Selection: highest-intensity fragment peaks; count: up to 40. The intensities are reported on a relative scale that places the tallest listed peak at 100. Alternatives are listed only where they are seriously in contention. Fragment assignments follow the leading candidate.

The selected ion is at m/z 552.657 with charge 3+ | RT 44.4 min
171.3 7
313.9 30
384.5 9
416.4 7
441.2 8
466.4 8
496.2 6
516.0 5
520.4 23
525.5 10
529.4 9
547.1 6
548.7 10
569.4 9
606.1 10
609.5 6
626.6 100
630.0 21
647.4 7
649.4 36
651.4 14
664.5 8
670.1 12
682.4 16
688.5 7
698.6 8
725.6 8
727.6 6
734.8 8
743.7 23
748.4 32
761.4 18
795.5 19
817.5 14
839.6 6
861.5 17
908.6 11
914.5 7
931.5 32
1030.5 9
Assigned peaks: 416.4 y3, 529.4 y4, 626.6 y5, 313.9 y5 2+, 725.6 y6, 839.6 y7, 548.7 y9 2+, 606.1 y11 2+, 670.1 y12 2+, 743.7 y13 2+, 496.2 y13 3+, 171.3 b2, 688.5 b7, 817.5 b8, 931.5 b9, 466.4 b9 2+, 1030.5 b10, 516.0 b10 2+, 609.5 y5-NH3, 914.5 b9-NH3
Proposed sequence: AVFKGGQENVPILKR
Assignment confidence: near certain, 99%
Modified residues: none
Calculated monoisotopic mass: 1654.9519 Da
Residues the ladder does not order: A1-V2, L13-R15

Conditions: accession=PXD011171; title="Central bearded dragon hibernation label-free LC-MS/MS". Species: Pogona vitticeps. The study profiles transcriptome and proteome changes across the hibernation season in a reptile, the central bearded dragon. Brain, heart and skeletal muscle were taken from three male animals per time point; proteomics compared late hibernation with 2 months post-arousal using label-free quantification. The peptides come from proteins digested with trypsin. Data acquired on Orbitrap Fusion Lumos. Fragment m/z values are accurate only to about 0.5.